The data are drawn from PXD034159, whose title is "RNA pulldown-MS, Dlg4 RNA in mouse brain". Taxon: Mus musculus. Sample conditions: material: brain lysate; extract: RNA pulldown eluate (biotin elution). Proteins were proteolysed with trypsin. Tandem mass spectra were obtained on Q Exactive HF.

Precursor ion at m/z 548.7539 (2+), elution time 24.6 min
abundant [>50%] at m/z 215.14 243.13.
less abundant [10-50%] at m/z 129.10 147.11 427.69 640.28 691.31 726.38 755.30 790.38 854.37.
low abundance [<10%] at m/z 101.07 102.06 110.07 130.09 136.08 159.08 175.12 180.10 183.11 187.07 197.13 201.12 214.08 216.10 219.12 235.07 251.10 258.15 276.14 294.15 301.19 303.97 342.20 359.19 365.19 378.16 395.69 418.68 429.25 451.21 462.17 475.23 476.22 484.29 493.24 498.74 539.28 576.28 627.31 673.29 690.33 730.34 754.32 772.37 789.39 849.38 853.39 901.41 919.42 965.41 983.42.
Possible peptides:
1) IELC[Carbamidomethyl]AM[Oxidation]SEK (90%)
PTMs: carbamidomethylation on C4 and oxidation on M6 | Monoisotopic mass: 1095.4940 Da | Mass error: -0.7 ppm | Matched intensity: 60% | Precursor neutral mass: 1095.493 Da
Peak annotations: y1 147.11 | y7 854.37 | y7++ 427.69 | y8 983.42 | b2 243.13 | y1-H2O 129.10 | y1-NH3 130.09 | y2-H2O 258.15 | y7-CH4SO 790.38 | y7-CH4SO++ 395.69 | y7-H2O++ 418.68 | y8-H2O 965.41 | a2 215.14 | internal M[Oxidation]S 235.07 | immonium E 102.06
Another precursor seems to contribute: LEVNM[Oxidation]QAM[Oxidation]K, 2+, precursor 548.26. Ions: y2 294.15 | b3 342.20 | y3 365.19 | y4 493.24 | y5 640.28 | y6 754.32 | y7 853.39